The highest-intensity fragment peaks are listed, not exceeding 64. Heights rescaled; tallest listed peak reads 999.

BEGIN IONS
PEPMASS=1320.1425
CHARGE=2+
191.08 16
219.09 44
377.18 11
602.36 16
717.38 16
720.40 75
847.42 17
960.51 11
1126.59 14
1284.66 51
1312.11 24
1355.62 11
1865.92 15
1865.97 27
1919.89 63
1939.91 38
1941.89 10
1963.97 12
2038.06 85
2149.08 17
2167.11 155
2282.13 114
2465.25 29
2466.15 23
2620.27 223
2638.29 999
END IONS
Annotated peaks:
y6+ 720.40
y12+ 1284.66
y18+ 2038.06
y19+ +E 2167.11
y20+ +D 2282.13
b11+ 1355.62
b17+ 1919.89
y19-H2O+ 2149.08
Sequences that fit:
* EIDDEPC[Carbamidomethyl]QLVRPPSAPDFAVLDR (possible)

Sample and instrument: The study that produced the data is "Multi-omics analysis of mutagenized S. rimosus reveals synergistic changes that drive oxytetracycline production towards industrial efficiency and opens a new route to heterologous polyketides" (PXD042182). Organism(s): Streptomyces rimosus subsp. rimosus. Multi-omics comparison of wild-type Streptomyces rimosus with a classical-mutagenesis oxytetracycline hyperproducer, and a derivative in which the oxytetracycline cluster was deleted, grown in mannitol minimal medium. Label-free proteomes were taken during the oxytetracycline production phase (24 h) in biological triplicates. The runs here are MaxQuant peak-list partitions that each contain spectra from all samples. Sample conditions: material: cells. Protease for the digest: trypsin. MS/MS acquired on Q Exactive HF. Fragments with a clear isotope pattern were recalculated as singly charged ions.